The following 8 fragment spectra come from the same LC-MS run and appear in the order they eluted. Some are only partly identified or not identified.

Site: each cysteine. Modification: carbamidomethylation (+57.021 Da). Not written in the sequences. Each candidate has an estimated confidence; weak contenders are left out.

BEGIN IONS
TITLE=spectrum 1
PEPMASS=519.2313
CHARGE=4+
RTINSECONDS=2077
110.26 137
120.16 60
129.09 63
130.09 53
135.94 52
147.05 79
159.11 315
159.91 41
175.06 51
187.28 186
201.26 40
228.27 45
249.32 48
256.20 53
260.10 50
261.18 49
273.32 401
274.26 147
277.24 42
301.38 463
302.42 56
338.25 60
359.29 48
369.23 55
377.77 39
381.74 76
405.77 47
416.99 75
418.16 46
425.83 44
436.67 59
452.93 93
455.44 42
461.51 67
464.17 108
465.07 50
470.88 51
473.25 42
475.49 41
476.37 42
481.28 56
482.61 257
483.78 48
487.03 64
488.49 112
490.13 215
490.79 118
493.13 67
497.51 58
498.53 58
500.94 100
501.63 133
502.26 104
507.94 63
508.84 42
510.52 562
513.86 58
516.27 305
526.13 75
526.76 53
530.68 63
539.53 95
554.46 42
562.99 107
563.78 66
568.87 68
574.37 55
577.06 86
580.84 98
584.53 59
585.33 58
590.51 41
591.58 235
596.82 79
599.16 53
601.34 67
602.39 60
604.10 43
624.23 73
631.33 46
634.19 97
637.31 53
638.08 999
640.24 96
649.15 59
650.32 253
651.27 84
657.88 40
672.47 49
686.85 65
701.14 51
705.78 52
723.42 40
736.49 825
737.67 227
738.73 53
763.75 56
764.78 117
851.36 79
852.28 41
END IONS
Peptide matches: none found

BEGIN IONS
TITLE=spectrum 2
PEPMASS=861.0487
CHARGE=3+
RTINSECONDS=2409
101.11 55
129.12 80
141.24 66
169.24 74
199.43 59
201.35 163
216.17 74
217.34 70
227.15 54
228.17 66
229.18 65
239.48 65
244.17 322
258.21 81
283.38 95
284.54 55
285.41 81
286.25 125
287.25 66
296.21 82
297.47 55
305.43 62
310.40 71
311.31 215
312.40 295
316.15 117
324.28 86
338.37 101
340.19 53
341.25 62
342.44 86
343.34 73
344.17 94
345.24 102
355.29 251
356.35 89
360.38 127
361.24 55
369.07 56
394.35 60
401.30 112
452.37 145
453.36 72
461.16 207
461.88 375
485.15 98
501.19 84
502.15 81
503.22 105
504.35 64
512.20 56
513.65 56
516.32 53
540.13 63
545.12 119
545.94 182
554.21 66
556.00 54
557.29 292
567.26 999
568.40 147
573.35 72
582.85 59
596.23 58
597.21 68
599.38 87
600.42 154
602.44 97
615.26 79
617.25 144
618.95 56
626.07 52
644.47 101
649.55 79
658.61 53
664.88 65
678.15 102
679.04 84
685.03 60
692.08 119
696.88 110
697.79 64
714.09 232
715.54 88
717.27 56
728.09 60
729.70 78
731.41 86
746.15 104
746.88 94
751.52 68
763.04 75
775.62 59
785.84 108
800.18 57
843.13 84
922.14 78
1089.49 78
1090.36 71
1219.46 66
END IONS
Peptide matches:
* SSQEAGGEEGSGATDQPAPQEPPEPK as its M+1 isotope: 75%
Assignments:
244.17	y2 +PK
567.26	y5 +PPE
1089.49	y10
717.27	y13^2 +TDQ
503.22	b5
617.25	b7 +GG
129.12	y1-H2O
227.15	y2-NH3
355.29	y3-H2O
485.15	b5-H2O
785.84	b17-H2O^2
746.15	b8 or b16^2
356.35	y3-H2O iso1
568.40	y5 iso1

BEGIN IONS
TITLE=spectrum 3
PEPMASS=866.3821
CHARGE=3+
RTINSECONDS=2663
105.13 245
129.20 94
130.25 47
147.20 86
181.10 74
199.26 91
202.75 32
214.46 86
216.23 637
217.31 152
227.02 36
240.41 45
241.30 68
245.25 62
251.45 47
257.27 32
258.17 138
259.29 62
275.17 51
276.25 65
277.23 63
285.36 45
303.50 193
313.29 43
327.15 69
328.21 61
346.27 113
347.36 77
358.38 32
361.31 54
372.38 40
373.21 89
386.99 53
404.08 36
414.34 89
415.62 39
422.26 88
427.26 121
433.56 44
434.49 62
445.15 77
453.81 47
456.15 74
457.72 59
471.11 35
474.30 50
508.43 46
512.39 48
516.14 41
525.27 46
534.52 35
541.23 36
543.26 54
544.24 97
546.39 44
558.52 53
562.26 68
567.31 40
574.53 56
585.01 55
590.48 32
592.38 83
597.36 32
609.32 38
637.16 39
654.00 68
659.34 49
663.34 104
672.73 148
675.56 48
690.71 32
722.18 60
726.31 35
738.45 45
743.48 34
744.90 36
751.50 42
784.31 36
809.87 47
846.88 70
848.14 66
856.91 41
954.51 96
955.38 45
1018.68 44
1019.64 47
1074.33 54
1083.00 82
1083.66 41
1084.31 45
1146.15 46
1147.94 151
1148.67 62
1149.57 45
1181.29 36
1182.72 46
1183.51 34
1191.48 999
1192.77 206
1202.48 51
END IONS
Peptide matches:
* SQSEEQSEASSEHLEQFTQSAEK as its M+1 isotope: 70%
* SQSEEQ[Deamidated]SEASSEHLEQFTQSAEK: 10%
* SQSEEQSEASSEHLEQ[Deamidated]FTQSAEK: 5%
Assignments (best match):
147.20	y1 +K
276.25	y2 +E
562.26	y5 +QSA
663.34	y6 +T
954.51	y17^2
1083.00	y19^2 +EQ
1147.94	y20^2 +E
1191.48	y21^2 +S
216.23	b2 +SQ
129.20	y1-H2O
258.17	y2-H2O
199.26	b2-NH3
414.34	b4-H2O
544.24	b5-NH3 or y5-H2O

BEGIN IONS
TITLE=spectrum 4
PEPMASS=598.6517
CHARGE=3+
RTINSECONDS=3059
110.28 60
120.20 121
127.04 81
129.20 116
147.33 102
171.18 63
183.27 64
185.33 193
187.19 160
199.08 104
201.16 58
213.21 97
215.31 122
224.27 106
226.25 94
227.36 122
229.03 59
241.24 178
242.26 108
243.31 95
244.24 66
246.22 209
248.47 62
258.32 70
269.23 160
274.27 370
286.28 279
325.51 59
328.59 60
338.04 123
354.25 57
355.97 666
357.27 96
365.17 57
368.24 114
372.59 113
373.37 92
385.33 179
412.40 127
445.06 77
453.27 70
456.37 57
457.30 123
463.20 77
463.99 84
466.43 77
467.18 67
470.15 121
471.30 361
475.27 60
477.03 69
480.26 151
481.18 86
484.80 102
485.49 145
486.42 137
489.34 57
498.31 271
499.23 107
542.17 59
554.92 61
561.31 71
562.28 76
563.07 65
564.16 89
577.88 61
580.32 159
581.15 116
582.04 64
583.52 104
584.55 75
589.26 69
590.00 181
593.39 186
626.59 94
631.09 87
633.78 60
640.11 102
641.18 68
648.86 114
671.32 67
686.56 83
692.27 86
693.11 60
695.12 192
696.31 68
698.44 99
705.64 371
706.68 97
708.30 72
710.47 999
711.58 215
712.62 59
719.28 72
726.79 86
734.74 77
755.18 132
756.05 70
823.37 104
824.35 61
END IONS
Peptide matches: no peptide assigned

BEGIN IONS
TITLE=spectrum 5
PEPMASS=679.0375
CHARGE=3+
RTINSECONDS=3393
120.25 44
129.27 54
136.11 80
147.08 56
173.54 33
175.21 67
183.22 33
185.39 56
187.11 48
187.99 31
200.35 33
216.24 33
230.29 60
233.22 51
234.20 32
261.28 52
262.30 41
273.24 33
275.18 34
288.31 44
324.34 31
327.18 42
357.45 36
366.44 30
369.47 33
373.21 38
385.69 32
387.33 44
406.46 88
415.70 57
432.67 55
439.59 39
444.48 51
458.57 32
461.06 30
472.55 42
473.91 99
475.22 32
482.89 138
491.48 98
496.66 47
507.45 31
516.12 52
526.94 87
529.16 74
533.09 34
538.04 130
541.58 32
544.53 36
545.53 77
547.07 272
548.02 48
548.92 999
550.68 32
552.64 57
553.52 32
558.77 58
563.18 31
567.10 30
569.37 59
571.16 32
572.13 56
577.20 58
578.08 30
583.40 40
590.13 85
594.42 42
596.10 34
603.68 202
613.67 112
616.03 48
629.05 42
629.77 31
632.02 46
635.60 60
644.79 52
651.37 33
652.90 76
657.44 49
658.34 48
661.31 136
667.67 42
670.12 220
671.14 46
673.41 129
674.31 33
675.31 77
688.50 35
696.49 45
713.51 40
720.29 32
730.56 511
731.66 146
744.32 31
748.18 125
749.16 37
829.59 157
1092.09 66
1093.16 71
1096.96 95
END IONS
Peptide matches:
* VRDTYLDTQIVGQTGVIR as its M+1 isotope: 85%
Assignments:
175.21	y1 +R
288.31	y2 +I
387.33	y3 +V
545.53	y5 +TG
673.41	y6 +Q
730.56	y7 +G
829.59	y8 +V
482.89	b8^2
547.07	b9^2 +Q
603.68	b10^2 +I
526.94	y10-H2O^2
538.04	b9-H2O^2
136.11	imm. Y
674.31	y6 iso1
731.66	y7 iso1

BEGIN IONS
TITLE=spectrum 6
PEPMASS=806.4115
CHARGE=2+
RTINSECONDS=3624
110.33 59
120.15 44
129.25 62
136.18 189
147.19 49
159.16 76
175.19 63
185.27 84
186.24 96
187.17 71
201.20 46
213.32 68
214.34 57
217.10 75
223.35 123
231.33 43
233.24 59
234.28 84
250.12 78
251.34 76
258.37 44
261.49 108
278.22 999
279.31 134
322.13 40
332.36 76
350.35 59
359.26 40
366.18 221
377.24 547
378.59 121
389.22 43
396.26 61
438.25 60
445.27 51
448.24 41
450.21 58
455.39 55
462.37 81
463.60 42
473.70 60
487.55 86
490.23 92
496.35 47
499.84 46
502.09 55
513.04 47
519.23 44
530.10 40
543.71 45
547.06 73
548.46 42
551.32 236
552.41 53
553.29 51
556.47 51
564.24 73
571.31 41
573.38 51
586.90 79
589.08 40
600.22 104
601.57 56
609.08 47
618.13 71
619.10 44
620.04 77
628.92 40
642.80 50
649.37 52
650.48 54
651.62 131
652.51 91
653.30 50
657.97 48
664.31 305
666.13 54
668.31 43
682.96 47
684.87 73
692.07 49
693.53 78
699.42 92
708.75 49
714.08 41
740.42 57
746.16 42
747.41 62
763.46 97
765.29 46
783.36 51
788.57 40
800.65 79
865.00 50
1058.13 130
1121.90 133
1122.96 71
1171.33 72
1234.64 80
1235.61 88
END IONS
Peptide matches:
* YNVLGAETVLTQM[Oxidation]R as its M+1 isotope: 90%
Assignments:
175.19	y1 +R
322.13	y2 +M[Oxidation]
450.21	y3 +Q
551.32	y4 +T
664.31	y5 +L
763.46	y6 +V
1121.90	y10
1234.64	y11 +L
278.22	b2 +YN
377.24	b3 +V
490.23	b4 +L
747.41	b7 +GAE
359.26	b3-H2O
600.22	b6-H2O
250.12	a2
462.37	a4
552.41	y4 iso1
1122.96	y10 iso1

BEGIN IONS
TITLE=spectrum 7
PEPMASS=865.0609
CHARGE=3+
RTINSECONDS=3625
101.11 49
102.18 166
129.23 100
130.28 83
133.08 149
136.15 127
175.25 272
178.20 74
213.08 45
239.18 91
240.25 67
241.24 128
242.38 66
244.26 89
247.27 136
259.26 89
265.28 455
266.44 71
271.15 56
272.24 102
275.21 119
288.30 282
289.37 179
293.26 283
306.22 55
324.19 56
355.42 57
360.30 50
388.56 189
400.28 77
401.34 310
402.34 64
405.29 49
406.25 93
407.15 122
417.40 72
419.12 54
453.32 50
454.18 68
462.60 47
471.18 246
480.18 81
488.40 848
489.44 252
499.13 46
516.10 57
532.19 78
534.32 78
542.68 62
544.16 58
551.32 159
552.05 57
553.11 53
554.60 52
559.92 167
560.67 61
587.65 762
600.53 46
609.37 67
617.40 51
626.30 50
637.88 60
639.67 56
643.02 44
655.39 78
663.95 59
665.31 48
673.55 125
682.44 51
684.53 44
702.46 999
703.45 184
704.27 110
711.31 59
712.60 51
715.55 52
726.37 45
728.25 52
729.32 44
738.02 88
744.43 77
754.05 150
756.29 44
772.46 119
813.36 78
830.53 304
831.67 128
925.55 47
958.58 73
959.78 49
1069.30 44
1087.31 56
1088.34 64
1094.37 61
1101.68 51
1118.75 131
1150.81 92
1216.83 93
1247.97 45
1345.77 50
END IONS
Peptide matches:
* EYLQTHWEEEECQQDVSLLR as its M+1 isotope: 90%
Assignments:
175.25	y1 +R
288.30	y2 +L
401.34	y3 +L
488.40	y4 +S
587.65	y5 +V
702.46	y6 +D
830.53	y7 +Q
1118.75	y9 +CQ
559.92	y9^2
1150.81	y18^2
293.26	b2 +EY
406.25	b3 +L
534.32	b4 +Q
772.46	b6 +TH
1345.77	b10
673.55	b10^2
738.02	b11^2 +E
684.53	y6-H2O
275.21	b2-H2O
617.40	b5-H2O
102.18	a1
265.28	a2
480.18	y8^2 or b7^2
136.15	imm. Y
402.34	y3 iso1
489.44	y4 iso1
703.45	y6 iso1
831.67	y7 iso1

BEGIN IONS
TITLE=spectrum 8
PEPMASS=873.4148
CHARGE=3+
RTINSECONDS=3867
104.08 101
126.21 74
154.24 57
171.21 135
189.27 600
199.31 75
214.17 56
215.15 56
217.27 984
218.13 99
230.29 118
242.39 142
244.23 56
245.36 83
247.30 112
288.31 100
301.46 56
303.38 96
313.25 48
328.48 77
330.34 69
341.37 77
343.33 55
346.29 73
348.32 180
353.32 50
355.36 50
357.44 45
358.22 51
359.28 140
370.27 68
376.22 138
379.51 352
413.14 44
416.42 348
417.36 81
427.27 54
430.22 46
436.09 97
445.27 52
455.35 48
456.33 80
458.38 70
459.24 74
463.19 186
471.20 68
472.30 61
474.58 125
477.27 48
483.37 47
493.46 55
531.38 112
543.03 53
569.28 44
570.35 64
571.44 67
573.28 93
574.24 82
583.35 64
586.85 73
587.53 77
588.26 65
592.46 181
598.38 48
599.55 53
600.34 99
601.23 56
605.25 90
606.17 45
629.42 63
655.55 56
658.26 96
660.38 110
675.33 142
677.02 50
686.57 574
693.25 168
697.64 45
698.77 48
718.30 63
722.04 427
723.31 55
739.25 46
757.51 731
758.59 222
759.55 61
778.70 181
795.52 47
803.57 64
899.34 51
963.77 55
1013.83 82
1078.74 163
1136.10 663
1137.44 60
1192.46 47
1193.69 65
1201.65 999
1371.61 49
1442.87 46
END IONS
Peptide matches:
* SEMDETQIQ[Deamidated]LAGDDVDLPEDLRK: 70%
* SEMDETQ[Deamidated]IQLAGDDVDLPEDLRK: 20%
These differ only in where the modification sits.
Assignments (best match):
303.38	y2 +RK
416.42	y3 +L
531.38	y4 +D
660.38	y5 +E
757.51	y6 +P
379.51	y6^2
436.09	y7^2 +L
658.26	y11^2
686.57	y12^2 +G
1442.87	y13 +A
722.04	y13^2
778.70	y14^2 +L
963.77	y17^2 +QIQ[Deamidated]
1078.74	y19^2 +ET
1136.10	y20^2 +D
1201.65	y21^2 +M
217.27	b2 +SE
348.32	b3 +M
463.19	b4 +D
592.46	b5 +E
693.25	b6 +T
445.27	b4-H2O
675.33	b6-H2O
189.27	a2
600.34	y16^3 or y10^2
104.08	imm. M
417.36	y3 iso1
758.59	y6 iso1

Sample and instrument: Organisms in this study: Homo sapiens and Mus musculus. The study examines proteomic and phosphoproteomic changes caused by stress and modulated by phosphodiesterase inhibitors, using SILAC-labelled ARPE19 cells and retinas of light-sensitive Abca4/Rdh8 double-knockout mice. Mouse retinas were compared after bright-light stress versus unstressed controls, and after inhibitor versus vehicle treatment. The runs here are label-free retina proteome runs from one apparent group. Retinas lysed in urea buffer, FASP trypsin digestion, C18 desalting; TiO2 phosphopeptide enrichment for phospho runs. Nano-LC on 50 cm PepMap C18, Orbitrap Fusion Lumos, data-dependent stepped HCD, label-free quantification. Sample conditions: genotype: Abca4-/-Rdh8-/- double knockout; material: retina. Protease used: trypsin. Peptides were fragmented with HCD and the spectra were recorded on Orbitrap Fusion Lumos. MS2 resolution: low (0.5 m/z tolerance).